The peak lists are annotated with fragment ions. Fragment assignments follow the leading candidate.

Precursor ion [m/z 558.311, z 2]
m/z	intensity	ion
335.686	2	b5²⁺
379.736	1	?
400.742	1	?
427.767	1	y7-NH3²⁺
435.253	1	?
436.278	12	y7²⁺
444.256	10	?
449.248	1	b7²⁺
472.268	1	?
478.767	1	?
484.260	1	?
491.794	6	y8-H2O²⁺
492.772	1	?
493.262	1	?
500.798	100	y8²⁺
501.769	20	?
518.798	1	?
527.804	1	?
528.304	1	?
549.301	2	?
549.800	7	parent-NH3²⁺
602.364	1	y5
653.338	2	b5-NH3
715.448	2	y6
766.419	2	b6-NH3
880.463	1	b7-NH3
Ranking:
#1 DERLRINSL - 0.99
Monoisotopic mass: 1114.6095 Da | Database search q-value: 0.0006 | Protein match: Small ribosomal subunit protein uS14m (MRPS14, O60783) | Location: 49-57 | Observed mass: 1114.607 Da | Order not shown by the fragments: I6-N7, S8-L9

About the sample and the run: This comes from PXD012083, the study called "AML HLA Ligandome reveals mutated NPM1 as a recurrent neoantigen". Sampled organism(s): Homo sapiens. Recorded for this sample: material: peripheral blood mononuclear cells; clinical group: acute myeloid leukemia; extract: HLA-bound peptides (immunoprecipitation). The peptides were analyzed without enzymatic digestion. Fragmentation | CID.